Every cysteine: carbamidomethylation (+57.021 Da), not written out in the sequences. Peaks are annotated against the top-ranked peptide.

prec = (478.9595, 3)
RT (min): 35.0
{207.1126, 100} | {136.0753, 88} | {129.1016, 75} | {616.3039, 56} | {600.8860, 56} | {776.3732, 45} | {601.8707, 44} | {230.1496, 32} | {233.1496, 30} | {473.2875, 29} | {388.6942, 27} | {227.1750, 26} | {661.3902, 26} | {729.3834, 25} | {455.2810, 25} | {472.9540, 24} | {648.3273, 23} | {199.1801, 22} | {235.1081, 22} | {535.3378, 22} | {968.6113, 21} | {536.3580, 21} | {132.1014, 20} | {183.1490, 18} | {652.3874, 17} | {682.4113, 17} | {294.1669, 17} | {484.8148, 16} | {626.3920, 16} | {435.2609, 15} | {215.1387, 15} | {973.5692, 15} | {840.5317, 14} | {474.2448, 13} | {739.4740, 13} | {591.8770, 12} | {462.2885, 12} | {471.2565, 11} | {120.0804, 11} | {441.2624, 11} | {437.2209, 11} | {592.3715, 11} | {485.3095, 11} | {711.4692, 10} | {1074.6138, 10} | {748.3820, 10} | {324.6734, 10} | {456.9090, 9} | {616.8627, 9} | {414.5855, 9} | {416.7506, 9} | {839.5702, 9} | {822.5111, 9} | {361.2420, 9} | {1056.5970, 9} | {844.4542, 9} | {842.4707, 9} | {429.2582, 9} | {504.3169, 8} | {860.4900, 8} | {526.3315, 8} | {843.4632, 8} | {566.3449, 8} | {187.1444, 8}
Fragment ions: 132.1014 is y1 +L | 233.1496 is y2 +T | 361.2420 is y3 +K | 462.2885 is y4 +T | 536.3580 is y9++ | 600.8860 is y10++ +E | 682.4113 is y11++ +Y | 455.2810 is y11+++ | 235.1081 is b2 +AY | 324.6734 is b5++ +EKR | 860.4900 is b7 +VL | 973.5692 is b8 +I | 1074.6138 is b9 +T | 601.8707 is b10++ +K | 652.3874 is b11++ +T | 215.1387 is y2-H2O | 591.8770 is y10-H2O++ | 592.3715 is y10-NH3++ | 842.4707 is b7-H2O | 843.4632 is b7-NH3 | 1056.5970 is b9-H2O | 207.1126 is a2 | 472.9540 is parent-H2O+++ | 473.2875 is parent-NH3+++ | 199.1801 is internal LI-CO | 227.1750 is internal LI | 230.1496 is internal TK | 136.0753 is immonium Y
Peptide call: AYEKRVLITKTL (99%)
PTMs: none
Formula: C66H115N17O18
Calculated mass: 1433.8606 Da
Precursor error: -2.7 ppm
Bond coverage: 9 of 11
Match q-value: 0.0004
From protein: Secretoglobin family 1D member 1 (SCGB1D1, O95968)
Protein positions: 70-81
Taxon: Homo sapiens
Residues the ladder does not order: K4-R5, V6-L7

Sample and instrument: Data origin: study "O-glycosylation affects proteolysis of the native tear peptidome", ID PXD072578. Taxon: Homo sapiens. Experimental condition: material: tear fluid; extract: endogenous peptides (10 kDa filtrate). Digestion enzyme: none used. MS2 spectra: HCD, acquired on Orbitrap Eclipse.